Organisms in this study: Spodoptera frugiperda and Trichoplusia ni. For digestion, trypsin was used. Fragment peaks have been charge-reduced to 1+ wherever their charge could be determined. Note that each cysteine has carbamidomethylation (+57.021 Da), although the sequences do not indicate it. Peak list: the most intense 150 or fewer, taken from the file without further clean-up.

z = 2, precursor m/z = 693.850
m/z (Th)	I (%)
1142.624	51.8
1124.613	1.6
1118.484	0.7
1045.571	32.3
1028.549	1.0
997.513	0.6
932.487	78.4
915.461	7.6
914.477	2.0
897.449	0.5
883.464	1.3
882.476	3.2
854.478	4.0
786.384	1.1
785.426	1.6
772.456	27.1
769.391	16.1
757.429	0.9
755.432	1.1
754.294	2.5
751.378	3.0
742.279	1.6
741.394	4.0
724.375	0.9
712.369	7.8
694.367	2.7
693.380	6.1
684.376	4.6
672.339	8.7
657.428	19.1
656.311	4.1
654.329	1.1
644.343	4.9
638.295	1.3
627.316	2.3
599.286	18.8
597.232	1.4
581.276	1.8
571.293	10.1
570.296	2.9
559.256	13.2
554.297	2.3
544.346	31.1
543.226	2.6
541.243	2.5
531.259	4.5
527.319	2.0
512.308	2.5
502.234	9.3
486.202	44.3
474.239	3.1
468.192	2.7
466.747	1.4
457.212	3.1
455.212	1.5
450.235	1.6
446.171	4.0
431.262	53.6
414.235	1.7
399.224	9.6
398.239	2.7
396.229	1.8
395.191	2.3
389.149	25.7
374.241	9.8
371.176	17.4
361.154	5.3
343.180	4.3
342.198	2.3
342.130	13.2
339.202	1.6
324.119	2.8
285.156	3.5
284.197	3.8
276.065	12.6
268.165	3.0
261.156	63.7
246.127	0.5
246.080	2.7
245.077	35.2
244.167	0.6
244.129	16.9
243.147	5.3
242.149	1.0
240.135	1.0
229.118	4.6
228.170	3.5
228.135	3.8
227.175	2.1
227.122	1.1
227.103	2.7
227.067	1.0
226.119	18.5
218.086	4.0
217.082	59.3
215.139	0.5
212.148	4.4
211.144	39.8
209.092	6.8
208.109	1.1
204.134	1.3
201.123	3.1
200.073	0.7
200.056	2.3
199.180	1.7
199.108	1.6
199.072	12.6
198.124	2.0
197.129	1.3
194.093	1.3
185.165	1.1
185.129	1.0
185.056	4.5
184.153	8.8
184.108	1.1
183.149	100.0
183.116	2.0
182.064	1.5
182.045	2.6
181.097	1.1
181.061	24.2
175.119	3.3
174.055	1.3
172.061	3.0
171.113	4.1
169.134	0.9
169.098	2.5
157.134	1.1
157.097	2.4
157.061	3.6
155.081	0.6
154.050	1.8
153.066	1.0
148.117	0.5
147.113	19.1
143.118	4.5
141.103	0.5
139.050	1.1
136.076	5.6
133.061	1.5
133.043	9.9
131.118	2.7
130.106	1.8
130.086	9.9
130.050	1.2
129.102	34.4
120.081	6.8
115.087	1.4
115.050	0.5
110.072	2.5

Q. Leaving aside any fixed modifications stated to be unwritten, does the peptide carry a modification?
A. No modifications to list.

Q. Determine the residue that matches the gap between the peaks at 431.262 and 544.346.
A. Between the peaks lies a gap of 113.084, matching leucine or isoleucine (L/I), for which the residue mass is 113.084.

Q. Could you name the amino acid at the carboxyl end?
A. K, lysine.

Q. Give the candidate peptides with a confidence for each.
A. DEPLCDILGINK (high, 99%)

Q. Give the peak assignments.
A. 183.15 is internal PL-CO; 932.49 is y8; 261.16 is y2; 217.08 is a2; 431.26 is y4; 1142.62 is y10; 486.20 is internal PLCD; 211.14 is internal PL; 245.08 is b2; 129.10 is y1-H2O; 1045.57 is y9; 544.35 is y5; 772.46 is y7; 389.15 is internal LCD; 147.11 is y1; 657.43 is y6; 599.29 is internal PLCDI; 371.18 is internal PLC; 244.13 is y2-NH3; 342.13 is b3; 276.07 is internal CD; 130.09 is y1-NH3; 133.04 is immonium C(cam); 374.24 is y3; 399.22 is internal DILG; 502.23 is internal LCDI; 184.15 is internal PL-CO isotope; 712.37 is internal PLCDIL; 915.46 is y8-NH3; 209.09 is internal EP-H2O; 243.15 is y2-H2O; 229.12 is internal DI; 143.12 is internal LG-CO; 212.15 is internal PL isotope; 171.11 is internal LG; 218.09 is a2 isotope; 284.20 is internal ILG; 228.14 is internal IN; 285.16 is internal GIN; 201.12 is internal DI-CO; 324.12 is b3-H2O; 246.08 is b2 isotope; 398.24 is internal LGIN; 227.10 is internal EP; 227.18 is internal IL; 914.48 is y8-H2O; 527.32 is y5-NH3; 130.11 is y1-H2O isotope; 414.24 is y4-NH3; 199.18 is internal IL-CO; 199.11 is internal EP-CO; 1124.61 is y10-H2O; 455.21 is b4; 466.75 is y8++; 597.23 is b5-H2O; 755.43 is y7-NH3; 1028.55 is y9-NH3; 227.07 is b2-H2O; 148.12 is y1 isotope

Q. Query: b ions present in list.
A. b2, b3 and b4.

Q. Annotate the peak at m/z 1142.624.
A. m/z 1142.624, ion y10, the last 10 residues (PLCDILGINK), charge 1+.

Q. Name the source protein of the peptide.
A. Uncharacterized protein LOC118280385 isoform X1 (LOC118280385, A0A9R0E322, Spodoptera frugiperda), residues 55 to 66; it is shared, with other genes numbering 1.

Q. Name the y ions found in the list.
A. y1, y2, y3, y4, y5, y6, y7, y8, y9 and y10.